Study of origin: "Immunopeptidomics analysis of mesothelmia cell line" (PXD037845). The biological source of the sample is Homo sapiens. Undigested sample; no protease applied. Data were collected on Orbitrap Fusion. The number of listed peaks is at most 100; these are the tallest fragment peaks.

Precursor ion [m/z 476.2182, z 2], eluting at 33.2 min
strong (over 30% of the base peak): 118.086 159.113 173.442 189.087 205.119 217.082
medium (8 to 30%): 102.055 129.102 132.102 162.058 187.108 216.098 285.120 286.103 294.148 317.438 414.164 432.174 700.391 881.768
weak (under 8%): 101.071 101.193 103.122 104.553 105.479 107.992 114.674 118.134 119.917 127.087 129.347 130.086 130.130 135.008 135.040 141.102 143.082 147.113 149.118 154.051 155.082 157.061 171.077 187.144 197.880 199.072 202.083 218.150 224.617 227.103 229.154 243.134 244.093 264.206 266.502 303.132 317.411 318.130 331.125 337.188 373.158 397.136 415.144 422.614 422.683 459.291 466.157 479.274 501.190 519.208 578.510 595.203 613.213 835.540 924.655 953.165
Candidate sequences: {"SETNSEVSV": "almost certain, 98%"}
Modified residues: none
Precursor error: +2.7 ppm
Matched intensity: 40%
Cleavages seen: 6 of 8
Protein: WD repeat and coiled-coil-containing protein (WDCP, Q9H6R7)
Protein positions: 267-275
Neutral mass: 950.422 Da
Stretches of unproven order: S1-E2, E6-V7
Annotated peaks:
- immonium E, 102.06
- y1, 118.09
- y2-H2O, 187.11
- a2, 189.09
- b2-H2O, 199.07
- y2, 205.12
- b2, 217.08
- internal-TNS-H2O, 285.12
- internal-TNS, 303.13
- b3, 318.13
- internal-NSE, 331.13
- b4-H2O, 414.16
- b4-NH3, 415.14
- b4, 432.17
- b5-H2O, 501.19
- b5, 519.21